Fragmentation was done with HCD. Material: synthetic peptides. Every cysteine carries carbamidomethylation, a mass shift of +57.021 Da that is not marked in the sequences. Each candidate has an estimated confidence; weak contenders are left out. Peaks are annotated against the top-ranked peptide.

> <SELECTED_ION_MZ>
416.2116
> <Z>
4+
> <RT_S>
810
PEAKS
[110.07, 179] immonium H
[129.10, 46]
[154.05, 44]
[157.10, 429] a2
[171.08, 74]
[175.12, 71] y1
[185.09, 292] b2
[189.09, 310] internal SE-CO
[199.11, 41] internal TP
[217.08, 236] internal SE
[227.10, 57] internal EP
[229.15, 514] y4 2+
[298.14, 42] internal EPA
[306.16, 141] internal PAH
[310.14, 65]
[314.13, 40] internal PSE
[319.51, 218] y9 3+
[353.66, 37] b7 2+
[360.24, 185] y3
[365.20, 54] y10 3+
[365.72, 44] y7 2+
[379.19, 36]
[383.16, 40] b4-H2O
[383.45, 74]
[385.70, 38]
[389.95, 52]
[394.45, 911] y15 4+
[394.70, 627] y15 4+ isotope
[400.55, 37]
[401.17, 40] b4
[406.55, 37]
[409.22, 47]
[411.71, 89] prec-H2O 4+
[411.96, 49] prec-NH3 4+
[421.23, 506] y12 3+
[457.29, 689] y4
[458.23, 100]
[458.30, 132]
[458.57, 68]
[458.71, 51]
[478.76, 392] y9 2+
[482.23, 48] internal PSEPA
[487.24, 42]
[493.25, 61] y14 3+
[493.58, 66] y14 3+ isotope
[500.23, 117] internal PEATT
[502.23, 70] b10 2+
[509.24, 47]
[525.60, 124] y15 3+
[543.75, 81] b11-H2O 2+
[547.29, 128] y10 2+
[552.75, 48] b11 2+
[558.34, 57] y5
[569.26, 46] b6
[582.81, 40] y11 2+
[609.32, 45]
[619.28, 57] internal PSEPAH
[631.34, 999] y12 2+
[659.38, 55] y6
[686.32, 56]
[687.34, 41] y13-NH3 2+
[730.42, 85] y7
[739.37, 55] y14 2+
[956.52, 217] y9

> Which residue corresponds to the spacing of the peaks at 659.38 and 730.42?
The gap comes to 71.04. The residue that fits is alanine (A), residue mass 71.04.

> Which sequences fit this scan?
SPSEPAHPEATTPGKR (secure)